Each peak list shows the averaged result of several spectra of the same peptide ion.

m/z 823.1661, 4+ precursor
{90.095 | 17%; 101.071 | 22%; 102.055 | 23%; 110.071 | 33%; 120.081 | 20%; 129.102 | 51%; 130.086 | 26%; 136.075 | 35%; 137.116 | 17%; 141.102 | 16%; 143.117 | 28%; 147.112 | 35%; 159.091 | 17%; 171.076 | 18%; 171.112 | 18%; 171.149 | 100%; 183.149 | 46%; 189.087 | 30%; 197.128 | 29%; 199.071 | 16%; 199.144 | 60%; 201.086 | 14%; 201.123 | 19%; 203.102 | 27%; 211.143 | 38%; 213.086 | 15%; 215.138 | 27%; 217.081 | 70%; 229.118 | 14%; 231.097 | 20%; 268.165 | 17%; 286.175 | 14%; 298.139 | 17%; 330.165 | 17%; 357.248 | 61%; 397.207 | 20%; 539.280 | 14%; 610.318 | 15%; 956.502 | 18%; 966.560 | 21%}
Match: IDPNGENDRYPLQK(+8)QEIVTDPLEQEVNK 0.60
Assignments:
- 147.112: y1
- 956.502: y8
- 229.118: b2
- 129.102: y1-18
- 130.086: y1-17
- 201.123: a2
- 101.071: imm. Q
- 102.055: imm. E
- 136.075: imm. Y

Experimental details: Sample organism: Escherichia coli. Fragmentation was carried out by HCD.